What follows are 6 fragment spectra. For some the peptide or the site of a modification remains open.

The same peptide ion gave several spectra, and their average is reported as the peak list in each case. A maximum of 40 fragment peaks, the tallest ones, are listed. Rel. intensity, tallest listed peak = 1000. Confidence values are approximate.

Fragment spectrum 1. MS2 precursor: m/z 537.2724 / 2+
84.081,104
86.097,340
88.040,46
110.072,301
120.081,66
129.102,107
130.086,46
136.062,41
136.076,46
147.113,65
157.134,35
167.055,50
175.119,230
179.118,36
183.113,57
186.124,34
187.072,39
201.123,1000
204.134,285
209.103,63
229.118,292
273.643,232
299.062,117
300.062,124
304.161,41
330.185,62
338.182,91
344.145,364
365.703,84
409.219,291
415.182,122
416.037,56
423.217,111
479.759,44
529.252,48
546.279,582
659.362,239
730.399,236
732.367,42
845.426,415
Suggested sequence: DLDALHAYR, 99%
PTMs: none; Protein's organism: Escherichia coli
Assignments: a2 at 201.123, y4 at 546.279, y7 at 845.426, b3 at 344.145, imm. L/I at 86.097, imm. H at 110.072, b2 at 229.118, y3 at 409.219, y5 at 659.362, y6 at 730.399, y4 2+ at 273.643, y1 at 175.119, b4 at 415.182, y7 2+ at 423.217, y2 at 338.182, y6 2+ at 365.703, int(HA) at 209.103, y5 2+ at 330.185, y4-NH3 at 529.252, imm. Y at 136.076, a1 at 88.040, y8 2+ at 479.759, int(DA) at 187.072

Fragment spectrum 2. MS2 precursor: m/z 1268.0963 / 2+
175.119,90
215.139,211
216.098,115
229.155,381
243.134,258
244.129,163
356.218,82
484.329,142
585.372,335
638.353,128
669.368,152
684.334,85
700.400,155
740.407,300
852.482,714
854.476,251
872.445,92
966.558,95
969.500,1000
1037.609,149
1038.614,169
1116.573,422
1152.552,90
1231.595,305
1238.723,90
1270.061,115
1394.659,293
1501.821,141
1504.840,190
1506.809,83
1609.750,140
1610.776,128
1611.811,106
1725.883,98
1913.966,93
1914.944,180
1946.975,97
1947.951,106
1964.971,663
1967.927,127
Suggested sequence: ATFGNMGMN[Deamidated]DEETVALIAGGHTLGK, 85%
PTMs: deamidation on N9; Protein's organism: Escherichia coli
Assignments: y8 at 740.407, y19 isotope at 1914.944, y11 isotope at 1038.614, y7 at 669.368, y11 at 1037.609, y16 at 1610.776, y17 at 1725.883, y10 at 966.558, y19 at 1913.966

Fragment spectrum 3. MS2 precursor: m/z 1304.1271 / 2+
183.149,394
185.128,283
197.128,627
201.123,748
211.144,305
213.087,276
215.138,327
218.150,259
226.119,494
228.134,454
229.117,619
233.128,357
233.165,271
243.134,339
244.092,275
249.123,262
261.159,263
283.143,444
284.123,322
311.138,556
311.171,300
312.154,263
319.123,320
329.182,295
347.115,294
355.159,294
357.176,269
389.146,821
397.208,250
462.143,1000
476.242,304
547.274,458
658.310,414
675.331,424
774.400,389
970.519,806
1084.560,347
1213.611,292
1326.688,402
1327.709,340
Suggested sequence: DLC[Carbamidomethyl]WDVMTFIIENPVVQAEEAK, 99%
PTMs: carbamidomethylation on C3; Protein's organism: Escherichia coli
Assignments: int(C[Carbamidomethyl]WD) at 462.143, b3 at 389.146, y9 at 970.519, a2 at 201.123, int(PV) at 197.128, b2 at 229.117, y5 at 547.274, int(VQ) at 228.134, y6 at 675.331, y6-NH3 at 658.310, y12 at 1326.688, y7 at 774.400, y10 at 1084.560, y12 isotope at 1327.709, int(IE) at 243.134, int(IE-CO) at 215.138, int(C[Carbamidomethyl]W-CO) at 319.123, y4 at 476.242, int(NPV) at 311.171, y3-H2O at 329.182, int(C[Carbamidomethyl]W) at 347.115, y11 at 1213.611, int(EN) at 244.092, int(FI-CO) at 233.165, int(IEN) at 357.176, int(FI) at 261.159, int(TF) at 249.123, y2 at 218.150

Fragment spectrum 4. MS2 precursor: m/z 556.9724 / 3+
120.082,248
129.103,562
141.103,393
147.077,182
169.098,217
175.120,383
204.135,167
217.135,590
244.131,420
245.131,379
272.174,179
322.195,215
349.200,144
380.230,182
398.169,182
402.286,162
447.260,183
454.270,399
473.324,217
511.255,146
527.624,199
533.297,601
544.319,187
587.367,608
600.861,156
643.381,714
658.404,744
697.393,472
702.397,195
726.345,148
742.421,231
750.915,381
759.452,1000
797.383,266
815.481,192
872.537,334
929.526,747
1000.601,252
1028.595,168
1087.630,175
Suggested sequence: APGNELSQLTANAVKR, 99%
PTMs: none
Assignments: y7 at 759.452, y6 at 658.404, y5 at 587.367, y15 3+ at 533.297, a2 at 141.103, y1 at 175.120, y14 2+ at 750.915, y8 at 872.537, b8 at 797.383, y9 at 1000.601, y7-NH3 at 742.421, y4 at 473.324, b2 at 169.098, y10 2+ at 544.319, y7 2+ at 380.230, int(PGNE) at 398.169, y10 at 1087.630, y3 at 402.286, y11 2+ at 600.861, int(PGNEL) at 511.255

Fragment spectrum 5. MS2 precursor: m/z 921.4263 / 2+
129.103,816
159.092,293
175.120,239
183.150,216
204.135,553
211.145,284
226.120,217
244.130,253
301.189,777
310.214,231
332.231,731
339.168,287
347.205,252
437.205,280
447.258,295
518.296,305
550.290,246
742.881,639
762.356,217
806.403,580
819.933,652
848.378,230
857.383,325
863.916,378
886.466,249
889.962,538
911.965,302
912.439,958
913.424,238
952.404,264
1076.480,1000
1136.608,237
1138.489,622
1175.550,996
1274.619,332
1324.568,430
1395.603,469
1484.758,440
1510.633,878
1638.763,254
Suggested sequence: DDTTRDTFWWADKGK, 99%
PTMs: none; Protein's organism: Escherichia coli
Assignments: b12 at 1510.633, y1-H2O at 129.103, y3 at 332.231, b9 at 1138.489, y13 2+ at 806.403, y2 at 204.135, b11 at 1395.603, b10 at 1324.568, y14 2+ at 863.916, y5 at 518.296, y4 at 447.258, imm. W at 159.092, b8 at 952.404, int(DK) at 244.130, b14 2+ at 848.378

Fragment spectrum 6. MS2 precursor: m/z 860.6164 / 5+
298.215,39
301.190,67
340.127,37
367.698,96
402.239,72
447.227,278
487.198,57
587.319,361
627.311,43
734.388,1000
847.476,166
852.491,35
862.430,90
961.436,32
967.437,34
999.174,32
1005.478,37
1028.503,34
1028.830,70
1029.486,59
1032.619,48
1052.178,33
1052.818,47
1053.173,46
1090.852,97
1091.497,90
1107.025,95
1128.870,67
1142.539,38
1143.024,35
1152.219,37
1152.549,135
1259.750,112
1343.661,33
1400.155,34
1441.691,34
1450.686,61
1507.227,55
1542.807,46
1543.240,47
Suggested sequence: C[Pyro-carbamidomethyl]PKPVVAMVAGYSIGGGHVLHM[Oxidation]M[Oxidation]C[Carbamidomethyl]DLTIAADNAIFGQTGPK, 25%; else C[Pyro-carbamidomethyl]PKPVVAM[Oxidation]VAGYSIGGGHVLHM[Oxidation]MC[Carbamidomethyl]DLTIAADNAIFGQTGPK, 15%; else C[Pyro-carbamidomethyl]PKPVVAM[Oxidation]VAGYSIGGGHVLHMM[Oxidation]C[Carbamidomethyl]DLTIAADNAIFGQTGPK, 15%
These differ only in where the modification sits.
Assignments for the leading candidate: y7 at 734.388, y6 at 587.319, y8 at 847.476, y7 2+ at 367.698, y4 at 402.239, y3 at 301.190, b13 at 1343.661

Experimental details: Source species: Escherichia coli. Fragmentation was carried out by HCD.